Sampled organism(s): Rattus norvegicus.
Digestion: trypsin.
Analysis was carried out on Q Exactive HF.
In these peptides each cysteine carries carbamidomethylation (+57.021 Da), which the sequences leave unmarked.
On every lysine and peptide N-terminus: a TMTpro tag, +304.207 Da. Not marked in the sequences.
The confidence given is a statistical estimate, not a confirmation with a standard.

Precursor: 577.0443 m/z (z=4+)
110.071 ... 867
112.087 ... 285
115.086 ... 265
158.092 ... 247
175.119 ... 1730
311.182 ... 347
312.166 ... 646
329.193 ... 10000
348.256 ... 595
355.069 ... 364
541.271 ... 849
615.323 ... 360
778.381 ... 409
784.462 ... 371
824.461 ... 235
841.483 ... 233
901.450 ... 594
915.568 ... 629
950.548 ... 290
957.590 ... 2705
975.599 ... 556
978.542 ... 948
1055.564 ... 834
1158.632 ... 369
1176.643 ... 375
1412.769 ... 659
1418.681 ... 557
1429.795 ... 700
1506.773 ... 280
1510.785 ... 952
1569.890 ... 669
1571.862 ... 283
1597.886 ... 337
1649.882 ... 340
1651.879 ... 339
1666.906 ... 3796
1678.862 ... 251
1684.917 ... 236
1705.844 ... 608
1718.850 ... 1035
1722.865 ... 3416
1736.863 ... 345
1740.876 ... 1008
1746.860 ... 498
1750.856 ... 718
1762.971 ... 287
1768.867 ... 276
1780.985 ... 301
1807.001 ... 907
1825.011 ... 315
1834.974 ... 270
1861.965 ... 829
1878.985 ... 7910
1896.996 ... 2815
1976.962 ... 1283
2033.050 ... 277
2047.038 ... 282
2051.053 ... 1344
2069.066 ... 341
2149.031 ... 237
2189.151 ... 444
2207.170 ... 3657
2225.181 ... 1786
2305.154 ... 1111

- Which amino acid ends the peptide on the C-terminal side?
  R (arginine).

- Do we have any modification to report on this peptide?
  Yes (phosphorylation on S13).

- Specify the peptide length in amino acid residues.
  Length: 18 residues.

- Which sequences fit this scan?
  RPPEGHPTPRPAS(ph)PDPGR, confident

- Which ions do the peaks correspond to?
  {"y1": 175.119, "y3": 329.193, "y5": 541.271, "b4": 784.462, "b5": 841.483, "b6": 978.542, "b8": 1176.643, "b10": 1429.795, "b12": 1597.886, "b15": 1976.962, "y1-NH3": 158.092, "y3-H2O": 311.182, "y3-NH3": 312.166, "y8-H3PO4": 778.381, "y12-H3PO4(2+)": 615.323, "b5-NH3": 824.461, "b8-H2O": 1158.632, "b10-NH3": 1412.769, "b13-H3PO4": 1666.906, "b13-H2O": 1746.860, "b15-H3PO4": 1878.985, "b17-H3PO4": 2033.050, "a6": 950.548, "a12": 1569.890, "precursor": 2305.154, "H immonium": 110.071, "R-NH3 immonium": 112.087}